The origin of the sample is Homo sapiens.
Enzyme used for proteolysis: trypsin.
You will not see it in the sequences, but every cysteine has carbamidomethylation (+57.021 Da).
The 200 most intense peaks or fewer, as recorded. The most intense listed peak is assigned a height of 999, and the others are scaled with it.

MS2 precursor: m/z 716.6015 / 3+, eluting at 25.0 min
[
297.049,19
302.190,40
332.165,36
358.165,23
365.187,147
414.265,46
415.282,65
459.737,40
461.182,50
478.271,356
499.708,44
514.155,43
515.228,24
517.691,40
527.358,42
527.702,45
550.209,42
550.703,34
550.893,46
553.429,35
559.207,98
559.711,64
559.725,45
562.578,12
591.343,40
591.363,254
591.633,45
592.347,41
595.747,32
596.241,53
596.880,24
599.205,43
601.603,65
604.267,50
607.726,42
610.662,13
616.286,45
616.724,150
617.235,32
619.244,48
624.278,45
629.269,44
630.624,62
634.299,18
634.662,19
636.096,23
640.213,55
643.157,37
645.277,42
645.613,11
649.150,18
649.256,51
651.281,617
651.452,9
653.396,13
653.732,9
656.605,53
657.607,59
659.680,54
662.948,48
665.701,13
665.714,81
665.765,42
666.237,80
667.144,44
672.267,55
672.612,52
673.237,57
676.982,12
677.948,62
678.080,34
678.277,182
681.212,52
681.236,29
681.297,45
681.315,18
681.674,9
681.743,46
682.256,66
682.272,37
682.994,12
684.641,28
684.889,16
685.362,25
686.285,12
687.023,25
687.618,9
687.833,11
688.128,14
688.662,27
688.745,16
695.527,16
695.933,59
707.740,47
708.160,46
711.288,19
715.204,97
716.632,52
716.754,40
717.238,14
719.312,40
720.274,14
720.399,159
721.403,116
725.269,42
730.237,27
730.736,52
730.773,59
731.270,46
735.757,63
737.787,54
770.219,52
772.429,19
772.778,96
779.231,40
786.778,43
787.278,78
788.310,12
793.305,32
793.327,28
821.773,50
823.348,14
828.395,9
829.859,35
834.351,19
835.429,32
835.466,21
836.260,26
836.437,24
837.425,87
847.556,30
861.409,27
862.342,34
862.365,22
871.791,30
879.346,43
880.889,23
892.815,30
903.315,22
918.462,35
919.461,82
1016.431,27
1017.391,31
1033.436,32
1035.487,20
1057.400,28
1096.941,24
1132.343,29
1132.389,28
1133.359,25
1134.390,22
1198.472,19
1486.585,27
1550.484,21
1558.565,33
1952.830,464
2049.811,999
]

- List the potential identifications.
  NDREYDS[+79.9663]GDT[+79.9663]DEIIAM[+15.9949]K, probability 99%

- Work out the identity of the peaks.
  [(365.187, "y3"), (478.271, "y4"), (591.363, "y5"), (720.399, "y6"), (835.429, "y7"), (1016.431, "y8"), (735.757, "y12++"), (1017.391, "y16++"), (515.228, "b4"), (678.277, "b5"), (793.305, "b6"), (1132.343, "b9"), (779.231, "b12++"), (527.358, "y5-CH4SO"), (918.462, "y8-H3PO4"), (459.737, "y8-H3PO4++"), (499.708, "y8-H2O++"), (629.269, "y11-H3PO4++"), (862.342, "b7-H3PO4"), (517.691, "b9-H3PO4++"), (665.714, "b11-H3PO4++"), (730.237, "b12-H3PO4++"), (770.219, "b12-H2O++"), (786.778, "b13-H3PO4++"), (332.165, "int(IAM[+15.9949])"), (358.165, "int(DEI)"), (721.403, "y6 isotope"), (787.278, "b13-H3PO4++ isotope"), (836.437, "y7 isotope")]

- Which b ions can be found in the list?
  b4, b5, b6, b9 and b12.

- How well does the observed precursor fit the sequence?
  A theoretical m/z of 716.6007 puts the error at +1.1 ppm.